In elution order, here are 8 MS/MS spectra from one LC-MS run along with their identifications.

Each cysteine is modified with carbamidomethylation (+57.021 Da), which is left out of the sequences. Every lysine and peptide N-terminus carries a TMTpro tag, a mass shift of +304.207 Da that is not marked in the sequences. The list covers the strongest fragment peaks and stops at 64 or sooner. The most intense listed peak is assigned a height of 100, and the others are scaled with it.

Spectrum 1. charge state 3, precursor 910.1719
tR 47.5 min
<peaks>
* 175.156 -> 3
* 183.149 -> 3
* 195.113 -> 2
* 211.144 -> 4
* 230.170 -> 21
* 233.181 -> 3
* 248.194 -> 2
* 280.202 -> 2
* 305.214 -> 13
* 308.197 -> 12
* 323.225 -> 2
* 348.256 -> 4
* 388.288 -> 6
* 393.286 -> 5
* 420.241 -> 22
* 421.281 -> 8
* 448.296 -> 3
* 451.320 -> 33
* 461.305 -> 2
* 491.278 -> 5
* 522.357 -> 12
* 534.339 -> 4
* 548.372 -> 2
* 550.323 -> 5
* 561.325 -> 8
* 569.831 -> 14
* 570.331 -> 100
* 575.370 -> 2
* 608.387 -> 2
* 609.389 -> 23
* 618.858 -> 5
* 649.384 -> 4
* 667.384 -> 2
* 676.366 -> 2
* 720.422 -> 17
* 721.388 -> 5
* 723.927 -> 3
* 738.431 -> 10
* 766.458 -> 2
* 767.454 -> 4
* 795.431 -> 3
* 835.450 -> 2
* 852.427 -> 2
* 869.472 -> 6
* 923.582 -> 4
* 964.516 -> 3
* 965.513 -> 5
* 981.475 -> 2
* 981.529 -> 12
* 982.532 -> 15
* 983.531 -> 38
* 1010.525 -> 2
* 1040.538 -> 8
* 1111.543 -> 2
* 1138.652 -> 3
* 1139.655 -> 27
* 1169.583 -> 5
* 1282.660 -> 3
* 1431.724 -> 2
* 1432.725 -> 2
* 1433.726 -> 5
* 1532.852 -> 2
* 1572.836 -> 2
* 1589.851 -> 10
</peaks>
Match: DAKTDPPIIEGNMESAK
Estimated confidence: high
Peak annotations:
<peaks>
* 175.156 -> 3 = unassigned
* 183.149 -> 3 = int. PI-CO
* 195.113 -> 2 = int. PP
* 211.144 -> 4 = int. PI
* 230.170 -> 21 = unassigned
* 233.181 -> 3 = unassigned
* 248.194 -> 2 = unassigned
* 280.202 -> 2 = unassigned
* 305.214 -> 13 = intact tag
* 308.197 -> 12 = int. PPI
* 323.225 -> 2 = unassigned
* 348.256 -> 4 = unassigned
* 388.288 -> 6 = unassigned
* 393.286 -> 5 = unassigned
* 420.241 -> 22 = b1
* 421.281 -> 8 = int. PPII
* 448.296 -> 3 = unassigned
* 451.320 -> 33 = y1
* 461.305 -> 2 = unassigned
* 491.278 -> 5 = b2
* 522.357 -> 12 = y2
* 534.339 -> 4 = unassigned
* 548.372 -> 2 = unassigned
* 550.323 -> 5 = int. PPIIE
* 561.325 -> 8 = b5-H2O++
* 569.831 -> 14 = unassigned
* 570.331 -> 100 = b5++
* 575.370 -> 2 = unassigned
* 608.387 -> 2 = unassigned
* 609.389 -> 23 = y3
* 618.858 -> 5 = b6++
* 649.384 -> 4 = int. KTD
* 667.384 -> 2 = b7++
* 676.366 -> 2 = unassigned
* 720.422 -> 17 = y4-H2O
* 721.388 -> 5 = unassigned
* 723.927 -> 3 = b8++
* 738.431 -> 10 = y4
* 766.458 -> 2 = unassigned
* 767.454 -> 4 = unassigned
* 795.431 -> 3 = y12++
* 835.450 -> 2 = unassigned
* 852.427 -> 2 = unassigned
* 869.472 -> 6 = y5
* 923.582 -> 4 = b3
* 964.516 -> 3 = unassigned
* 965.513 -> 5 = y6-H2O
* 981.475 -> 2 = unassigned
* 981.529 -> 12 = unassigned
* 982.532 -> 15 = unassigned
* 983.531 -> 38 = unassigned
* 1010.525 -> 2 = unassigned
* 1040.538 -> 8 = y7
* 1111.543 -> 2 = unassigned
* 1138.652 -> 3 = unassigned
* 1139.655 -> 27 = b5
* 1169.583 -> 5 = y8
* 1282.660 -> 3 = y9
* 1431.724 -> 2 = unassigned
* 1432.725 -> 2 = unassigned
* 1433.726 -> 5 = unassigned
* 1532.852 -> 2 = unassigned
* 1572.836 -> 2 = y12-NH3
* 1589.851 -> 10 = y12
</peaks>

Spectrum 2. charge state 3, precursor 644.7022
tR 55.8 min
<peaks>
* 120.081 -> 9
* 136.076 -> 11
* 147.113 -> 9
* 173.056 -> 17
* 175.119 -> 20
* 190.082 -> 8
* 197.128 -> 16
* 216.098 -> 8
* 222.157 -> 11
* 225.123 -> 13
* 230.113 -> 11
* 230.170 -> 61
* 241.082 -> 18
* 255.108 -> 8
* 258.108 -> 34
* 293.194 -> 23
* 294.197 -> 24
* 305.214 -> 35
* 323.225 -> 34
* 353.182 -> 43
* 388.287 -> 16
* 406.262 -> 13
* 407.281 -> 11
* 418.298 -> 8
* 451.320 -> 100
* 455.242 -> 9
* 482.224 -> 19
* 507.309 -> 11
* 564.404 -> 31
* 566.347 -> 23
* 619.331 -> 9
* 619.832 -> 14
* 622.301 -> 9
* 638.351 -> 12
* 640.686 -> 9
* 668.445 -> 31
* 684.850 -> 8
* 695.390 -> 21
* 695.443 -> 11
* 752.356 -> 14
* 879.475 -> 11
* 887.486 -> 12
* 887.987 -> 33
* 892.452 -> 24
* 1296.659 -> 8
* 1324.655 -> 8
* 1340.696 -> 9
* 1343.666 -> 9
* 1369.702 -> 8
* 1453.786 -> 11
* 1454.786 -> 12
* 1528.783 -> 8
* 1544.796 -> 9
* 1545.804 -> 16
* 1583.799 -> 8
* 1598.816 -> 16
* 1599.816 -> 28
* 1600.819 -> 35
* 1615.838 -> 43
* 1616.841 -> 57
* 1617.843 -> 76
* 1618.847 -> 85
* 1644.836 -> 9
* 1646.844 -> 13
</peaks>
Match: TTMRDLSQMLK
Estimated confidence: high
Peak annotations:
<peaks>
* 120.081 -> 9 = unassigned
* 136.076 -> 11 = unassigned
* 147.113 -> 9 = unassigned
* 173.056 -> 17 = unassigned
* 175.119 -> 20 = unassigned
* 190.082 -> 8 = unassigned
* 197.128 -> 16 = unassigned
* 216.098 -> 8 = unassigned
* 222.157 -> 11 = unassigned
* 225.123 -> 13 = unassigned
* 230.113 -> 11 = unassigned
* 230.170 -> 61 = unassigned
* 241.082 -> 18 = unassigned
* 255.108 -> 8 = unassigned
* 258.108 -> 34 = unassigned
* 293.194 -> 23 = unassigned
* 294.197 -> 24 = unassigned
* 305.214 -> 35 = intact tag
* 323.225 -> 34 = unassigned
* 353.182 -> 43 = unassigned
* 388.287 -> 16 = unassigned
* 406.262 -> 13 = b1
* 407.281 -> 11 = unassigned
* 418.298 -> 8 = unassigned
* 451.320 -> 100 = y1
* 455.242 -> 9 = b5++
* 482.224 -> 19 = unassigned
* 507.309 -> 11 = b2
* 564.404 -> 31 = y2
* 566.347 -> 23 = unassigned
* 619.331 -> 9 = b8++
* 619.832 -> 14 = unassigned
* 622.301 -> 9 = unassigned
* 638.351 -> 12 = b3
* 640.686 -> 9 = unassigned
* 668.445 -> 31 = unassigned
* 684.850 -> 8 = b9++
* 695.390 -> 21 = unassigned
* 695.443 -> 11 = y3
* 752.356 -> 14 = unassigned
* 879.475 -> 11 = unassigned
* 887.486 -> 12 = unassigned
* 887.987 -> 33 = unassigned
* 892.452 -> 24 = b5-NH3
* 1296.659 -> 8 = unassigned
* 1324.655 -> 8 = unassigned
* 1340.696 -> 9 = unassigned
* 1343.666 -> 9 = unassigned
* 1369.702 -> 8 = unassigned
* 1453.786 -> 11 = unassigned
* 1454.786 -> 12 = unassigned
* 1528.783 -> 8 = unassigned
* 1544.796 -> 9 = unassigned
* 1545.804 -> 16 = unassigned
* 1583.799 -> 8 = unassigned
* 1598.816 -> 16 = unassigned
* 1599.816 -> 28 = unassigned
* 1600.819 -> 35 = unassigned
* 1615.838 -> 43 = unassigned
* 1616.841 -> 57 = unassigned
* 1617.843 -> 76 = unassigned
* 1618.847 -> 85 = unassigned
* 1644.836 -> 9 = unassigned
* 1646.844 -> 13 = unassigned
</peaks>

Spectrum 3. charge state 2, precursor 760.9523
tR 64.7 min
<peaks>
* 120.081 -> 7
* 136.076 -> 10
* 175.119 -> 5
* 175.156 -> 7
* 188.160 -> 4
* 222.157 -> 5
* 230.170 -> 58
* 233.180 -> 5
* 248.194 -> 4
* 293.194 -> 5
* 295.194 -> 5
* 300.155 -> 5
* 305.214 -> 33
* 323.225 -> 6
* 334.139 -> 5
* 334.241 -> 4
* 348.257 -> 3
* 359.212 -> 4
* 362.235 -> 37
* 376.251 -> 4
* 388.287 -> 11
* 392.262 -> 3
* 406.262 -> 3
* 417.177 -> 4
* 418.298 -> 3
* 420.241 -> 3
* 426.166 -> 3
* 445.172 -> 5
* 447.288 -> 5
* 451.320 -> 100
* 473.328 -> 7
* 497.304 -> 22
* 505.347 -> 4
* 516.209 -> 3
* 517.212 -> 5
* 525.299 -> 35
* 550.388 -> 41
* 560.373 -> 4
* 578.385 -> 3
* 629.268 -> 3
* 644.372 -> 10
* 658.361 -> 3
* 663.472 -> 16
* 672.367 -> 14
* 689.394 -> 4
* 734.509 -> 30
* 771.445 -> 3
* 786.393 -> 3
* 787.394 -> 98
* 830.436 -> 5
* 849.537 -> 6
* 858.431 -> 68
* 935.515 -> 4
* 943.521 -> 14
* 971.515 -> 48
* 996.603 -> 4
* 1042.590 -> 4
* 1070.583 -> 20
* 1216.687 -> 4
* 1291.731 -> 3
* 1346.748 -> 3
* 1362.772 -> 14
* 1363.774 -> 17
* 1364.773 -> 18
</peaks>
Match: GYFDALVK
Estimated confidence: high
Peak annotations:
<peaks>
* 120.081 -> 7 = Imm-F
* 136.076 -> 10 = Imm-Y
* 175.119 -> 5 = unassigned
* 175.156 -> 7 = unassigned
* 188.160 -> 4 = unassigned
* 222.157 -> 5 = unassigned
* 230.170 -> 58 = unassigned
* 233.180 -> 5 = unassigned
* 248.194 -> 4 = unassigned
* 293.194 -> 5 = unassigned
* 295.194 -> 5 = unassigned
* 300.155 -> 5 = int. DAL
* 305.214 -> 33 = intact tag
* 323.225 -> 6 = unassigned
* 334.139 -> 5 = int. FDA
* 334.241 -> 4 = a1
* 348.257 -> 3 = unassigned
* 359.212 -> 4 = unassigned
* 362.235 -> 37 = b1
* 376.251 -> 4 = unassigned
* 388.287 -> 11 = unassigned
* 392.262 -> 3 = unassigned
* 406.262 -> 3 = unassigned
* 417.177 -> 4 = unassigned
* 418.298 -> 3 = unassigned
* 420.241 -> 3 = unassigned
* 426.166 -> 3 = int. YFD
* 445.172 -> 5 = unassigned
* 447.288 -> 5 = unassigned
* 451.320 -> 100 = y1
* 473.328 -> 7 = unassigned
* 497.304 -> 22 = a2
* 505.347 -> 4 = unassigned
* 516.209 -> 3 = unassigned
* 517.212 -> 5 = unassigned
* 525.299 -> 35 = b2
* 550.388 -> 41 = y2
* 560.373 -> 4 = unassigned
* 578.385 -> 3 = unassigned
* 629.268 -> 3 = unassigned
* 644.372 -> 10 = a3
* 658.361 -> 3 = unassigned
* 663.472 -> 16 = y3
* 672.367 -> 14 = b3
* 689.394 -> 4 = unassigned
* 734.509 -> 30 = y4
* 771.445 -> 3 = unassigned
* 786.393 -> 3 = unassigned
* 787.394 -> 98 = b4
* 830.436 -> 5 = a5
* 849.537 -> 6 = y5
* 858.431 -> 68 = b5
* 935.515 -> 4 = unassigned
* 943.521 -> 14 = a6
* 971.515 -> 48 = b6
* 996.603 -> 4 = y6
* 1042.590 -> 4 = a7
* 1070.583 -> 20 = b7
* 1216.687 -> 4 = unassigned
* 1291.731 -> 3 = unassigned
* 1346.748 -> 3 = unassigned
* 1362.772 -> 14 = unassigned
* 1363.774 -> 17 = unassigned
* 1364.773 -> 18 = unassigned
</peaks>

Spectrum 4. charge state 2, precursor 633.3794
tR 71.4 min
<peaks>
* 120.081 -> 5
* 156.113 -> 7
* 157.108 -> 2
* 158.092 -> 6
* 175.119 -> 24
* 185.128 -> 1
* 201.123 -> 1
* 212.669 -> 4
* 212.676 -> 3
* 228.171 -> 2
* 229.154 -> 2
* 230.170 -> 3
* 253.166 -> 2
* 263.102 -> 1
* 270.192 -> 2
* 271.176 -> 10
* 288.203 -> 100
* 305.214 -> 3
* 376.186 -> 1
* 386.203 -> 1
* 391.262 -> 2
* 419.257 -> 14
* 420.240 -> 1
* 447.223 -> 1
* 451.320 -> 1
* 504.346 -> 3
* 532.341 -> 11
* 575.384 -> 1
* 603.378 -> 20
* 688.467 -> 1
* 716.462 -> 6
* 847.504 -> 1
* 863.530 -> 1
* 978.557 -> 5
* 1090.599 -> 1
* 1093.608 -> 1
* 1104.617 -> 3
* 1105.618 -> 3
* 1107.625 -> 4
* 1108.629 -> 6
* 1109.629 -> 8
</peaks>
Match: NLAIFDLR
Estimated confidence: high
Peak annotations:
<peaks>
* 120.081 -> 5 = Imm-F
* 156.113 -> 7 = unassigned
* 157.108 -> 2 = y1-H2O
* 158.092 -> 6 = y1-NH3
* 175.119 -> 24 = y1
* 185.128 -> 1 = int. LA
* 201.123 -> 1 = unassigned
* 212.669 -> 4 = unassigned
* 212.676 -> 3 = unassigned
* 228.171 -> 2 = unassigned
* 229.154 -> 2 = unassigned
* 230.170 -> 3 = unassigned
* 253.166 -> 2 = unassigned
* 263.102 -> 1 = int. FD
* 270.192 -> 2 = y2-H2O
* 271.176 -> 10 = y2-NH3
* 288.203 -> 100 = y2
* 305.214 -> 3 = intact tag
* 376.186 -> 1 = int. IFD
* 386.203 -> 1 = y3-NH3
* 391.262 -> 2 = a1
* 419.257 -> 14 = b1
* 420.240 -> 1 = unassigned
* 447.223 -> 1 = int. AIFD
* 451.320 -> 1 = unassigned
* 504.346 -> 3 = a2
* 532.341 -> 11 = b2
* 575.384 -> 1 = a3
* 603.378 -> 20 = b3
* 688.467 -> 1 = a4
* 716.462 -> 6 = b4
* 847.504 -> 1 = y7
* 863.530 -> 1 = b5
* 978.557 -> 5 = b6
* 1090.599 -> 1 = unassigned
* 1093.608 -> 1 = unassigned
* 1104.617 -> 3 = unassigned
* 1105.618 -> 3 = unassigned
* 1107.625 -> 4 = unassigned
* 1108.629 -> 6 = unassigned
* 1109.629 -> 8 = unassigned
</peaks>

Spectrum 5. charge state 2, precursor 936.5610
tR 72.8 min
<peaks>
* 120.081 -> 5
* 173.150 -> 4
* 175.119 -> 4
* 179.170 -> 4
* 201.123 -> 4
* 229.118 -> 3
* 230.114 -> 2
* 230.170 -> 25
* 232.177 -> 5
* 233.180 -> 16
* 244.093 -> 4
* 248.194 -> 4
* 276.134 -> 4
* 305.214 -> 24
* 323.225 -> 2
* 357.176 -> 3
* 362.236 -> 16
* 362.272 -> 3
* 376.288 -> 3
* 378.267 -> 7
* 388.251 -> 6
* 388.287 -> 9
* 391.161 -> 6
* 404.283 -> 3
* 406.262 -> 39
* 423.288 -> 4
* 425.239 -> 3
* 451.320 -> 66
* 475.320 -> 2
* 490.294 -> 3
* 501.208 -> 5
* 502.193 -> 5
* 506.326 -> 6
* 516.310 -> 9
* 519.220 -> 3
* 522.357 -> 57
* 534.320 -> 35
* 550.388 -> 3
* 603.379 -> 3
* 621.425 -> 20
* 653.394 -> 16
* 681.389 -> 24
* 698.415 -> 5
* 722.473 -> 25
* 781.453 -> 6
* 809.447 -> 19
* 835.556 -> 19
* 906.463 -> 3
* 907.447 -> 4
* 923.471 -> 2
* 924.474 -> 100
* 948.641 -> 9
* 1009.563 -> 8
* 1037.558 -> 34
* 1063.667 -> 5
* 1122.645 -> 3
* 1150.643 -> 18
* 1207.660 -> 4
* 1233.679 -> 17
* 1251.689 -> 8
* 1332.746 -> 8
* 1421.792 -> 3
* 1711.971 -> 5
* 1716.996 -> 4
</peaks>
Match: TQFQDILTVAK
Estimated confidence: high
Peak annotations:
<peaks>
* 120.081 -> 5 = Imm-F
* 173.150 -> 4 = unassigned
* 175.119 -> 4 = unassigned
* 179.170 -> 4 = unassigned
* 201.123 -> 4 = int. TV
* 229.118 -> 3 = int. DI
* 230.114 -> 2 = unassigned
* 230.170 -> 25 = unassigned
* 232.177 -> 5 = unassigned
* 233.180 -> 16 = unassigned
* 244.093 -> 4 = int. QD
* 248.194 -> 4 = unassigned
* 276.134 -> 4 = int. QF
* 305.214 -> 24 = intact tag
* 323.225 -> 2 = unassigned
* 357.176 -> 3 = int. QDI
* 362.236 -> 16 = unassigned
* 362.272 -> 3 = unassigned
* 376.288 -> 3 = unassigned
* 378.267 -> 7 = a1
* 388.251 -> 6 = unassigned
* 388.287 -> 9 = unassigned
* 391.161 -> 6 = int. FQD
* 404.283 -> 3 = unassigned
* 406.262 -> 39 = b1
* 423.288 -> 4 = unassigned
* 425.239 -> 3 = unassigned
* 451.320 -> 66 = y1
* 475.320 -> 2 = unassigned
* 490.294 -> 3 = unassigned
* 501.208 -> 5 = unassigned
* 502.193 -> 5 = unassigned
* 506.326 -> 6 = a2
* 516.310 -> 9 = b2-H2O
* 519.220 -> 3 = int. QFQD
* 522.357 -> 57 = y2
* 534.320 -> 35 = b2
* 550.388 -> 3 = unassigned
* 603.379 -> 3 = unassigned
* 621.425 -> 20 = y3
* 653.394 -> 16 = a3
* 681.389 -> 24 = b3
* 698.415 -> 5 = unassigned
* 722.473 -> 25 = y4
* 781.453 -> 6 = a4
* 809.447 -> 19 = b4
* 835.556 -> 19 = y5
* 906.463 -> 3 = b5-H2O
* 907.447 -> 4 = b5-NH3
* 923.471 -> 2 = unassigned
* 924.474 -> 100 = b5
* 948.641 -> 9 = y6
* 1009.563 -> 8 = a6
* 1037.558 -> 34 = b6
* 1063.667 -> 5 = y7
* 1122.645 -> 3 = a7
* 1150.643 -> 18 = b7
* 1207.660 -> 4 = unassigned
* 1233.679 -> 17 = b8-H2O
* 1251.689 -> 8 = b8
* 1332.746 -> 8 = b9-H2O
* 1421.792 -> 3 = b10
* 1711.971 -> 5 = unassigned
* 1716.996 -> 4 = unassigned
</peaks>

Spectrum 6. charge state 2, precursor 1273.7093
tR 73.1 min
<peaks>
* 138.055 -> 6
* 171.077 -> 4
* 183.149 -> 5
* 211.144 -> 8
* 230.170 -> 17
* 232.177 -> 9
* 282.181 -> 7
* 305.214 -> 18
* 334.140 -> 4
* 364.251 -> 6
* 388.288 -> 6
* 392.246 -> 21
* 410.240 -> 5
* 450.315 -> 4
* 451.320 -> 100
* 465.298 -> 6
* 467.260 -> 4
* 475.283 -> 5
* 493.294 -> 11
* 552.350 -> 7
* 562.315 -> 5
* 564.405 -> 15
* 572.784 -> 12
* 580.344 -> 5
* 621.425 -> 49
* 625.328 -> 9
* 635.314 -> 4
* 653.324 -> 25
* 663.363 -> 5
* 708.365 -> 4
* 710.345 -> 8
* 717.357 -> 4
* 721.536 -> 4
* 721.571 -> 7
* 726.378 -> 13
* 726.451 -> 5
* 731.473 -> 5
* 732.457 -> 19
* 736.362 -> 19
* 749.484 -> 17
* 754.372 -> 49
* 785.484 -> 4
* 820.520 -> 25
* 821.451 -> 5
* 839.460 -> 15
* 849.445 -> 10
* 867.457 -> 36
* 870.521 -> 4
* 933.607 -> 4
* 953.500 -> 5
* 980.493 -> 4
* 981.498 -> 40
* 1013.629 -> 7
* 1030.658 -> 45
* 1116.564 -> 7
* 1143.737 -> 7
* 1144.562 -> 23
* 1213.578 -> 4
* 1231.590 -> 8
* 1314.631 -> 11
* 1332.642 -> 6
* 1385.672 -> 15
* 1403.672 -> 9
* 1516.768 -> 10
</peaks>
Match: STCTINYSTALPLAQGIK
Estimated confidence: high
Peak annotations:
<peaks>
* 138.055 -> 6 = unassigned
* 171.077 -> 4 = unassigned
* 183.149 -> 5 = int. LP-CO
* 211.144 -> 8 = int. LP
* 230.170 -> 17 = unassigned
* 232.177 -> 9 = unassigned
* 282.181 -> 7 = int. ALP
* 305.214 -> 18 = intact tag
* 334.140 -> 4 = unassigned
* 364.251 -> 6 = a1
* 388.288 -> 6 = unassigned
* 392.246 -> 21 = b1
* 410.240 -> 5 = int. PLAQ
* 450.315 -> 4 = unassigned
* 451.320 -> 100 = y1
* 465.298 -> 6 = a2
* 467.260 -> 4 = int. PLAQG
* 475.283 -> 5 = b2-H2O
* 493.294 -> 11 = b2
* 552.350 -> 7 = unassigned
* 562.315 -> 5 = unassigned
* 564.405 -> 15 = y2
* 572.784 -> 12 = unassigned
* 580.344 -> 5 = int. PLAQGI
* 621.425 -> 49 = y3
* 625.328 -> 9 = a3
* 635.314 -> 4 = b3-H2O
* 653.324 -> 25 = b3
* 663.363 -> 5 = unassigned
* 708.365 -> 4 = unassigned
* 710.345 -> 8 = unassigned
* 717.357 -> 4 = unassigned
* 721.536 -> 4 = unassigned
* 721.571 -> 7 = unassigned
* 726.378 -> 13 = a4
* 726.451 -> 5 = unassigned
* 731.473 -> 5 = y4-H2O
* 732.457 -> 19 = y4-NH3
* 736.362 -> 19 = b4-H2O
* 749.484 -> 17 = y4
* 754.372 -> 49 = b4
* 785.484 -> 4 = unassigned
* 820.520 -> 25 = y5
* 821.451 -> 5 = unassigned
* 839.460 -> 15 = a5
* 849.445 -> 10 = b5-H2O
* 867.457 -> 36 = b5
* 870.521 -> 4 = unassigned
* 933.607 -> 4 = y6
* 953.500 -> 5 = a6
* 980.493 -> 4 = unassigned
* 981.498 -> 40 = b6
* 1013.629 -> 7 = y7-NH3
* 1030.658 -> 45 = y7
* 1116.564 -> 7 = a7
* 1143.737 -> 7 = y8
* 1144.562 -> 23 = b7
* 1213.578 -> 4 = b8-H2O
* 1231.590 -> 8 = b8
* 1314.631 -> 11 = b9-H2O
* 1332.642 -> 6 = b9
* 1385.672 -> 15 = b10-H2O
* 1403.672 -> 9 = b10
* 1516.768 -> 10 = b11
</peaks>

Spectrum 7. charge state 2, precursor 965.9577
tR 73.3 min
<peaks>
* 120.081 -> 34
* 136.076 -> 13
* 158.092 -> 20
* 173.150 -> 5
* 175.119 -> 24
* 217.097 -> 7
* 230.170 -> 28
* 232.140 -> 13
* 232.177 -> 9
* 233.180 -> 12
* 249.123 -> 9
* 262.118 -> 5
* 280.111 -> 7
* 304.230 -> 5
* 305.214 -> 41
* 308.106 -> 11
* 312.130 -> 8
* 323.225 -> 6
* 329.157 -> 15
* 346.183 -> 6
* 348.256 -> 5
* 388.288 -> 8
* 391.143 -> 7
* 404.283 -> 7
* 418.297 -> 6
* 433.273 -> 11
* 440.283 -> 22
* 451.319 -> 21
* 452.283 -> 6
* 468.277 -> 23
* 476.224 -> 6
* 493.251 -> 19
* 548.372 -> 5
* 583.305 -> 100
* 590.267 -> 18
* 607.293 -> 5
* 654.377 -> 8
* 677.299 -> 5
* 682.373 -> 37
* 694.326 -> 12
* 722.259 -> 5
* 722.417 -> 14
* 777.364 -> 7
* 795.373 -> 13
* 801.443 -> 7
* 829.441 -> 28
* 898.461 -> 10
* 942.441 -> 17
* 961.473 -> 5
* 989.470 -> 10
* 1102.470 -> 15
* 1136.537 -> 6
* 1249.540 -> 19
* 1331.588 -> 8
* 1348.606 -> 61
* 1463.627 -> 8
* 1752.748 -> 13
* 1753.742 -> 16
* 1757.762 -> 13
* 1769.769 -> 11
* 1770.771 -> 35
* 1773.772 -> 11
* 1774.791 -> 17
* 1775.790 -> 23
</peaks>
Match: YDVFCFTSNFNGR
Estimated confidence: high
Peak annotations:
<peaks>
* 120.081 -> 34 = Imm-F
* 136.076 -> 13 = Imm-Y
* 158.092 -> 20 = y1-NH3
* 173.150 -> 5 = unassigned
* 175.119 -> 24 = y1
* 217.097 -> 7 = unassigned
* 230.170 -> 28 = unassigned
* 232.140 -> 13 = y2
* 232.177 -> 9 = unassigned
* 233.180 -> 12 = unassigned
* 249.123 -> 9 = int. FT
* 262.118 -> 5 = int. NF
* 280.111 -> 7 = int. FC-CO
* 304.230 -> 5 = unassigned
* 305.214 -> 41 = intact tag
* 308.106 -> 11 = int. FC
* 312.130 -> 8 = unassigned
* 323.225 -> 6 = unassigned
* 329.157 -> 15 = y3-NH3
* 346.183 -> 6 = y3
* 348.256 -> 5 = unassigned
* 388.288 -> 8 = unassigned
* 391.143 -> 7 = unassigned
* 404.283 -> 7 = unassigned
* 418.297 -> 6 = unassigned
* 433.273 -> 11 = unassigned
* 440.283 -> 22 = a1
* 451.319 -> 21 = unassigned
* 452.283 -> 6 = unassigned
* 468.277 -> 23 = b1
* 476.224 -> 6 = y4-NH3
* 493.251 -> 19 = y4
* 548.372 -> 5 = unassigned
* 583.305 -> 100 = b2
* 590.267 -> 18 = y5-NH3
* 607.293 -> 5 = y5
* 654.377 -> 8 = a3
* 677.299 -> 5 = y6-NH3
* 682.373 -> 37 = b3
* 694.326 -> 12 = y6
* 722.259 -> 5 = unassigned
* 722.417 -> 14 = unassigned
* 777.364 -> 7 = y7-H2O
* 795.373 -> 13 = y7
* 801.443 -> 7 = a4
* 829.441 -> 28 = b4
* 898.461 -> 10 = unassigned
* 942.441 -> 17 = y8
* 961.473 -> 5 = a5
* 989.470 -> 10 = b5
* 1102.470 -> 15 = y9
* 1136.537 -> 6 = b6
* 1249.540 -> 19 = y10
* 1331.588 -> 8 = y11-NH3
* 1348.606 -> 61 = y11
* 1463.627 -> 8 = y12
* 1752.748 -> 13 = unassigned
* 1753.742 -> 16 = unassigned
* 1757.762 -> 13 = unassigned
* 1769.769 -> 11 = unassigned
* 1770.771 -> 35 = unassigned
* 1773.772 -> 11 = unassigned
* 1774.791 -> 17 = unassigned
* 1775.790 -> 23 = unassigned
</peaks>

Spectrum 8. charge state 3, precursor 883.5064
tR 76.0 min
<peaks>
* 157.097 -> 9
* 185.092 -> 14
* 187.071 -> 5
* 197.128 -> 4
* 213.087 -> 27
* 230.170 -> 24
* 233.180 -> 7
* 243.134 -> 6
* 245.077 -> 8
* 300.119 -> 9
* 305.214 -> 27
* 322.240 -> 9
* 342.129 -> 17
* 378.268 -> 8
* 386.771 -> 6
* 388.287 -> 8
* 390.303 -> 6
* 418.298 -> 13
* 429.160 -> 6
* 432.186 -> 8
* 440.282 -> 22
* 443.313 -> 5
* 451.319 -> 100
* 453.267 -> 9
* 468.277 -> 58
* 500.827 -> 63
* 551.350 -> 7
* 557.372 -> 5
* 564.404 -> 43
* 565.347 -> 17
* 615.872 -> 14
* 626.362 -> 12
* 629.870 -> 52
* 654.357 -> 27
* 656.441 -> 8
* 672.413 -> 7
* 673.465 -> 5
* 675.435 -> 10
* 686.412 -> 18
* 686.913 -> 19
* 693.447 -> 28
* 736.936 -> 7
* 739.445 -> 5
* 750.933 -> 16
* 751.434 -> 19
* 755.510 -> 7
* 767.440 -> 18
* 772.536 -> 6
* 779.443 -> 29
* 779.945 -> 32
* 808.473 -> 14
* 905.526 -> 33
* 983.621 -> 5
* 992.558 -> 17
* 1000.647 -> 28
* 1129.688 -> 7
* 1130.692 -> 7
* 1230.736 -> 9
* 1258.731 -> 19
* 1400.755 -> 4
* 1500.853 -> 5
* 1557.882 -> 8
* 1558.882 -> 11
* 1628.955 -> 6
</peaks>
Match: RLVVLDEELEGVSPDELK
Estimated confidence: high
Peak annotations:
<peaks>
* 157.097 -> 9 = int. GV
* 185.092 -> 14 = int. SP
* 187.071 -> 5 = int. EG
* 197.128 -> 4 = unassigned
* 213.087 -> 27 = int. PD
* 230.170 -> 24 = unassigned
* 233.180 -> 7 = unassigned
* 243.134 -> 6 = int. EL
* 245.077 -> 8 = int. DE
* 300.119 -> 9 = int. SPD
* 305.214 -> 27 = intact tag
* 322.240 -> 9 = unassigned
* 342.129 -> 17 = int. PDE
* 378.268 -> 8 = unassigned
* 386.771 -> 6 = b4++
* 388.287 -> 8 = unassigned
* 390.303 -> 6 = unassigned
* 418.298 -> 13 = unassigned
* 429.160 -> 6 = int. SPDE
* 432.186 -> 8 = unassigned
* 440.282 -> 22 = unassigned
* 443.313 -> 5 = b5++
* 451.319 -> 100 = y1
* 453.267 -> 9 = y5++
* 468.277 -> 58 = unassigned
* 500.827 -> 63 = b6++
* 551.350 -> 7 = unassigned
* 557.372 -> 5 = b2-NH3
* 564.404 -> 43 = y2
* 565.347 -> 17 = b7++
* 615.872 -> 14 = unassigned
* 626.362 -> 12 = unassigned
* 629.870 -> 52 = b8++
* 654.357 -> 27 = unassigned
* 656.441 -> 8 = b3-NH3
* 672.413 -> 7 = unassigned
* 673.465 -> 5 = b3
* 675.435 -> 10 = y3-H2O
* 686.412 -> 18 = b9++
* 686.913 -> 19 = b9++ 13C
* 693.447 -> 28 = y3
* 736.936 -> 7 = unassigned
* 739.445 -> 5 = unassigned
* 750.933 -> 16 = b10++
* 751.434 -> 19 = b10++ 13C
* 755.510 -> 7 = b4-NH3
* 767.440 -> 18 = unassigned
* 772.536 -> 6 = b4
* 779.443 -> 29 = b11++
* 779.945 -> 32 = b11++ 13C
* 808.473 -> 14 = y4
* 905.526 -> 33 = y5
* 983.621 -> 5 = b6-NH3
* 992.558 -> 17 = y6
* 1000.647 -> 28 = b6
* 1129.688 -> 7 = b7
* 1130.692 -> 7 = b7 13C
* 1230.736 -> 9 = a8
* 1258.731 -> 19 = b8
* 1400.755 -> 4 = unassigned
* 1500.853 -> 5 = b10
* 1557.882 -> 8 = b11
* 1558.882 -> 11 = b11 13C
* 1628.955 -> 6 = unassigned
</peaks>

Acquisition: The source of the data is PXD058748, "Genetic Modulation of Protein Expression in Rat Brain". The biological material was derived from Rattus norvegicus. The sample: material: whole brain. Proteins were digested with trypsin. Measured on Orbitrap Fusion (HCD).